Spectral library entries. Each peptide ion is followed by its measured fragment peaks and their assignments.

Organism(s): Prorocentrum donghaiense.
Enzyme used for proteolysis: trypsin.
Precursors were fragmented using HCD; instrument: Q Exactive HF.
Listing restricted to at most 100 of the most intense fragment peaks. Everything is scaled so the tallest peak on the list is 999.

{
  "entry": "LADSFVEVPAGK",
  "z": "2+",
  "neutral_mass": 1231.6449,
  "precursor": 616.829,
  "ms2": [[101.071, 108, "internal-AG-CO"], [102.055, 20, "immonium E"], [104.053, 24], [110.071, 90], [120.081, 248, "immonium F"], [129.066, 17, "internal-AG"], [129.102, 304, "y1-H2O"], [130.065, 31], [130.086, 85, "y1-NH3"], [136.076, 301], [141.101, 17, "internal-PA-CO"], [143.118, 46], [147.112, 167, "y1"], [157.133, 459, "a2"], [157.148, 17], [158.092, 36], [159.091, 60], [169.061, 18], [169.097, 47, "internal-PA"], [169.133, 16, "internal-VP-CO"], [171.112, 42], [171.149, 38], [173.092, 19], [173.128, 62], [175.070, 37, "internal-DS-CO"], [175.119, 190], [179.081, 67], [181.097, 64], [185.092, 22], [185.128, 330, "b2"], [185.165, 49], [186.125, 54, "y2-H2O"], [187.071, 40, "internal-AD"], [187.107, 40, "y2-NH3"], [193.097, 39], [197.128, 39, "internal-VP"], [199.180, 21], [200.139, 21], [201.123, 66, "internal-VE-CO"], [203.066, 52, "internal-DS"], [204.134, 169, "y2"], [207.076, 44], [207.113, 38, "internal-SF-CO"], [212.103, 20], [215.139, 22], [217.080, 19], [219.149, 41, "internal-FV-CO"], [221.091, 17], [226.118, 64, "internal-PAG"], [229.117, 75, "internal-VE"], [233.164, 18], [235.106, 67, "internal-SF"], [244.091, 18], [244.130, 38], [244.165, 17], [247.143, 17, "internal-FV"], [256.093, 18, "internal-ADS-H2O"], [272.170, 18], [274.105, 40, "internal-ADS"], [275.171, 76, "y3"], [285.157, 19], [286.139, 19], [287.174, 22], [288.203, 41], [292.127, 77], [300.155, 140, "b3"], [301.188, 20], [304.370, 20], [318.109, 45], [332.122, 90, "internal-DSF-H2O"], [334.176, 21, "internal-SFV"], [335.135, 45], [336.116, 20], [350.134, 53, "internal-DSF"], [354.213, 85, "y4-H2O"], [369.176, 19, "b4-H2O"], [372.223, 999, "y4"], [372.280, 20], [375.164, 21], [387.185, 37, "b4"], [449.203, 20, "internal-DSFV"], [463.216, 17, "internal-SFVE"], [471.292, 162, "y5"], [474.281, 50], [489.239, 18], [578.247, 55], [582.319, 35, "y6-H2O"], [600.335, 136, "y6"], [603.323, 42], [632.331, 40], [676.397, 19], [699.404, 155, "y7"], [740.380, 59], [792.388, 23], [827.416, 76], [846.468, 44, "y8"], [898.447, 136], [933.498, 23, "y9"], [1048.523, 79, "y10"], [1119.565, 41, "y11"]]
}
Assignment confidence: confident, 99%

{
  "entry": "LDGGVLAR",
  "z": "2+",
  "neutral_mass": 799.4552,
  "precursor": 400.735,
  "ms2": [[102.055, 84], [110.071, 95], [120.080, 201], [129.102, 536, "internal-GV-CO"], [130.086, 209], [136.076, 308], [143.117, 337], [147.113, 299], [157.096, 51, "internal-GV"], [157.134, 102], [158.092, 44, "y1-NH3"], [171.113, 175], [171.148, 59], [175.119, 619, "y1"], [183.112, 300], [185.092, 54], [185.164, 172], [201.123, 630, "a2"], [211.518, 40], [214.118, 49, "internal-GGV"], [219.930, 51], [220.459, 43], [226.154, 73], [229.117, 484, "b2"], [230.078, 48, "internal-DGG"], [235.118, 71], [244.165, 73], [246.154, 79, "y2"], [246.181, 50], [249.159, 57], [254.376, 43], [268.425, 42], [286.137, 171, "b3"], [303.202, 192], [304.378, 74], [325.152, 55, "b4-H2O"], [342.213, 63, "y3-NH3"], [359.237, 325, "y3"], [378.038, 40], [385.201, 47], [442.226, 58, "b5"], [444.219, 161], [458.306, 64, "y4"], [501.338, 64], [515.330, 62, "y5"], [572.350, 999, "y6"], [630.372, 71], [669.364, 319, "y7-H2O"], [687.386, 989, "y7"]]
}
Assignment confidence: confident, 99%